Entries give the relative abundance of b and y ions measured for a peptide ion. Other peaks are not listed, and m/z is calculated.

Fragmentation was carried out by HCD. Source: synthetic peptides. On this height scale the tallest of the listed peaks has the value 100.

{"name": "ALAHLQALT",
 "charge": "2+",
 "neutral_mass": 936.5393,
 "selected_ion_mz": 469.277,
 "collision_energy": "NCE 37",
 "peaks": [[120.07, 83, "y1"], [185.13, 19, "b2"], [233.15, 11, "y2"], [256.17, 3, "b3"], [317.69, 6, "b6++"], [393.22, 61, "b4"], [506.31, 50, "b5"], [634.37, 100, "b6"], [705.40, 76, "b7"], [818.49, 3, "b8"]]}

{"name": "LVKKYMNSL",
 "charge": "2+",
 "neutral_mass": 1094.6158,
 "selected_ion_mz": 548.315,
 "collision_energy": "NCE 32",
 "peaks": [[132.10, 19, "y1"], [213.16, 26, "b2"], [219.13, 41, "y2"], [442.24, 26, "y7++"], [482.77, 9, "b8++"], [491.77, 37, "y8++"], [755.38, 24, "y6"], [763.45, 10, "b6"], [883.47, 100, "y7"], [982.54, 15, "y8"]]}

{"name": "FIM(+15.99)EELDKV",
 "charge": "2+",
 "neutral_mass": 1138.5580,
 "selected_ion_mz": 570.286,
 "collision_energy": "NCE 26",
 "peaks": [[118.09, 3, "y1"], [246.18, 10, "y2"], [261.16, 27, "b2"], [361.21, 8, "y3"], [408.20, 15, "b3"], [440.21, 15, "y7++"], [474.29, 7, "y4"], [496.75, 15, "y8++"], [511.75, 3, "b8++"], [537.24, 5, "b4"], [603.33, 8, "y5"], [666.28, 9, "b5"], [732.38, 23, "y6"], [779.36, 6, "b6"], [879.41, 100, "y7"], [894.39, 9, "b7"], [992.50, 8, "y8"], [1022.49, 2, "b8"]]}

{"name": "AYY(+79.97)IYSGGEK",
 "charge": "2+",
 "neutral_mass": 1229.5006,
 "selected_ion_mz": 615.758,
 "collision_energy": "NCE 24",
 "peaks": [[147.11, 4, "y1"], [235.11, 29, "b2"], [390.20, 8, "y4"], [477.23, 21, "y5"], [478.14, 49, "b3"], [580.24, 55, "y9++"], [591.22, 18, "b4"], [640.29, 40, "y6"], [753.38, 38, "y7"], [754.28, 4, "b5"], [841.32, 2, "b6"], [996.41, 100, "y8"], [1084.40, 2, "b9"], [1159.47, 2, "y9"]]}

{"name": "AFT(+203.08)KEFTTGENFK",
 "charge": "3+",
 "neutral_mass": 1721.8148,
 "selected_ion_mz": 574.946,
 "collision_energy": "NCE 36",
 "peaks": [[147.11, 30, "y1"], [219.11, 68, "b2"], [294.18, 37, "y2"], [408.22, 41, "y3"], [537.27, 12, "y4"], [594.29, 43, "y5"], [600.80, 25, "y10++"], [651.33, 20, "b4"], [695.34, 48, "y6"], [796.38, 61, "y7"], [927.45, 5, "b6"], [943.45, 87, "y8"], [1072.49, 100, "y9"], [1200.59, 27, "y10"]]}

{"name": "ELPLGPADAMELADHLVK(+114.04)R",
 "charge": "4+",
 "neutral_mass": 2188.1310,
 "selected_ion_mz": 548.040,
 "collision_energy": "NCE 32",
 "peaks": [[175.12, 11, "y1"], [243.13, 23, "b2"], [340.19, 20, "b3"], [383.74, 18, "y5++"], [417.26, 13, "y2"], [441.25, 16, "y6++"], [453.27, 11, "b4"], [476.77, 44, "y7++"], [510.29, 33, "b5"], [516.33, 26, "y3"], [533.31, 51, "y8++"], [560.62, 17, "y14+++"], [597.83, 100, "y9++"], [629.41, 31, "y4"], [649.68, 11, "y17+++"], [663.35, 75, "y10++"], [698.87, 27, "y11++"], [756.39, 35, "y12++"], [766.47, 20, "y5"], [791.90, 17, "y13++"], [868.94, 41, "y15++"], [881.50, 16, "y6"], [952.53, 22, "y7"]]}

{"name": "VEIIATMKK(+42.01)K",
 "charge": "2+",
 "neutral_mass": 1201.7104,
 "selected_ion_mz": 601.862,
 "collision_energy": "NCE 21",
 "peaks": [[147.11, 10, "y1"], [229.12, 55, "b2"], [317.22, 9, "y2"], [342.20, 54, "b3"], [431.26, 19, "y7++"], [455.29, 8, "b4"], [487.81, 100, "y8++"], [552.33, 18, "y9++"], [576.35, 8, "y4"], [677.40, 35, "y5"], [748.44, 75, "y6"], [861.52, 69, "y7"], [974.61, 32, "y8"]]}